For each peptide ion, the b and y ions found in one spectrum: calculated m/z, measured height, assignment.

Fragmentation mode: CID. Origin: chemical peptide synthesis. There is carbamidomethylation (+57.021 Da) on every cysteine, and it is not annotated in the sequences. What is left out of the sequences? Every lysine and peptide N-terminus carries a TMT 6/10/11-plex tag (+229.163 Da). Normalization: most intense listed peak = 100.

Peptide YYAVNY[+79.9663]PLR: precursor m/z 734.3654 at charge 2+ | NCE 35
288.203; 1% y2
385.256; 24% y3
393.234; 64% b1
456.721; 2% y7++
556.297; 70% b2
627.334; 79% b3
628.285; 40% y4
726.402; 55% b4
742.328; 35% y5
840.445; 53% b5
841.397; 69% y6
912.434; 89% y7
1075.497; 100% y8
1083.475; 71% b6
1180.528; 3% b7
1293.612; 47% b8

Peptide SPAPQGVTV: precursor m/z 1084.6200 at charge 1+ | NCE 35
317.202; 3% b1
485.292; 35% b3
582.345; 5% b4
600.335; 62% y6
671.372; 3% y7
710.403; 23% b5
767.425; 32% b6
768.425; 61% y8
866.493; 100% b7
967.541; 48% b8

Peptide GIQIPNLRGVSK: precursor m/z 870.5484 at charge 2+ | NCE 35
287.192; 6% b1
376.276; 18% y1
400.276; 22% b2
463.308; 8% y2
528.334; 70% b3
550.343; 9% y8++
561.353; 1% b8++
562.376; 3% y3
589.864; 3% b9++
606.885; 5% y9++
619.398; 15% y4
639.398; 3% b10++
641.418; 50% b4
670.914; 2% y10++
682.914; 10% b11++
727.456; 6% y11++
738.471; 2% b5
775.499; 8% y5
852.514; 19% b6
888.583; 3% y6
965.598; 5% b7
1002.626; 4% y7
1099.678; 100% y8
1121.699; 8% b8
1178.721; 2% b9
1212.763; 20% y9
1277.789; 5% b10
1340.821; 23% y10
1364.821; 16% b11
1453.905; 5% y11

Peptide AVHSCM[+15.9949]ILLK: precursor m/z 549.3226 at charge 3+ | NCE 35
269.171; 3% b3++
301.207; 3% b1
312.687; 6% b4++
376.276; 60% y1
392.702; 24% b5++
400.276; 6% b2
431.785; 2% y5++
466.220; 100% b6++
489.360; 93% y2
511.801; 9% y6++
522.762; 100% b7++
537.335; 26% b3
555.317; 2% y7++
579.304; 77% b8++
602.444; 76% y3
623.846; 3% y8++
624.367; 12% b4
635.846; 25% b9++
673.380; 2% y9++
715.528; 27% y4
784.397; 4% b5
862.563; 8% y5
931.433; 1% b6

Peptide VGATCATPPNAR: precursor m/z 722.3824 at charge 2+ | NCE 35
246.156; 2% y2
328.180; 2% y6++
329.239; 26% b1
386.260; 16% b2
457.297; 26% b3
494.237; 21% y9++
554.305; 77% y5
558.345; 15% b4
655.352; 17% y6
726.389; 3% y7
789.413; 31% b6
886.420; 21% y8
890.460; 100% b7
987.513; 29% b8
1058.505; 11% y10
1115.526; 75% y11
1198.609; 5% b10
1269.646; 10% b11

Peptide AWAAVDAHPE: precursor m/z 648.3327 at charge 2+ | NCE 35
245.113; 42% y2
301.207; 2% b1
382.172; 3% y3
453.209; 31% y4
487.287; 3% b2
526.280; 100% b8++
558.324; 6% b3
568.236; 2% y5
574.806; 6% b9++
629.361; 12% b4
728.429; 10% b5
738.342; 2% y7
809.379; 3% y8
843.456; 91% b6
914.493; 87% b7
995.458; 3% y9
1051.552; 48% b8

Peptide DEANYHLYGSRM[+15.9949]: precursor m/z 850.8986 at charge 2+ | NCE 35
345.197; 25% b1
474.240; 25% b2
659.320; 25% b4
768.376; 100% b11++
822.383; 50% b5
959.442; 25% b6
1072.526; 50% b7
1227.557; 25% y10

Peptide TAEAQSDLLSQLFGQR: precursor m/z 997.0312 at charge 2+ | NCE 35
303.178; 4% y2
331.218; 13% b1
360.199; 4% y3
402.255; 9% b2
474.767; 4% y8++
507.267; 9% y4
531.298; 39% b3
602.335; 13% b4
620.352; 9% y5
730.393; 26% b5
731.886; 9% y13++
748.410; 9% y6
817.425; 13% b6
835.442; 39% y7
932.452; 100% b7
948.526; 22% y8
1045.536; 26% b8
1061.610; 87% y9
1158.620; 26% b9
1176.637; 13% y10
1245.652; 9% b10
1263.669; 26% y11
1373.711; 13% b11
1391.728; 17% y12
1462.765; 30% y13
1486.795; 9% b12
1591.807; 9% y14
1633.864; 4% b13
1662.845; 17% y15
1818.943; 4% b15

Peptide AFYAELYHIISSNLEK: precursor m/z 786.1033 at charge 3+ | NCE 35
301.207; 4% b1
376.276; 43% y1
505.318; 17% y2
510.300; 3% y7++
566.842; 2% y8++
611.339; 5% b3
612.816; 100% b8++
618.402; 17% y3
635.372; 12% y9++
669.358; 89% b9++
682.376; 10% b4
716.904; 7% y10++
725.900; 44% b10++
732.445; 23% y4
769.416; 34% b11++
773.446; 12% y11++
811.419; 15% b5
812.932; 5% b12++
819.477; 22% y5
837.967; 3% y12++
869.954; 15% b13++
873.485; 1% y13++
906.509; 34% y6
924.503; 11% b6
926.496; 15% b14++
955.017; 3% y14++
991.017; 17% b15++
1019.593; 52% y7
1087.566; 27% b7
1132.677; 13% y8
1224.625; 3% b8
1269.736; 1% y9
1337.709; 1% b9
1432.800; 1% y10

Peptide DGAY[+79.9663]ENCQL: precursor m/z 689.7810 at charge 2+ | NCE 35
260.160; 22% y2
345.197; 44% b1
402.219; 15% b2
420.191; 34% y3
473.256; 41% b3
534.234; 34% y4
663.277; 100% y5
716.285; 88% b4
845.328; 54% b5
906.306; 22% y6
959.371; 93% b6
977.343; 5% y7
1034.365; 17% y8
1119.402; 71% b7

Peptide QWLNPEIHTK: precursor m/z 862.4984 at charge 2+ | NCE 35
358.229; 22% b1
376.276; 21% y1
477.323; 26% y2
534.306; 1% y7++
544.308; 28% b2
614.382; 36% y3
624.340; 3% b8++
657.392; 41% b3
674.864; 11% b9++
683.888; 5% y9++
727.466; 31% y4
771.435; 100% b4
953.562; 84% y6
997.530; 28% b6
1067.605; 35% y7
1110.615; 27% b7
1180.689; 19% y8
1247.673; 17% b8
1348.721; 8% b9
1366.768; 23% y9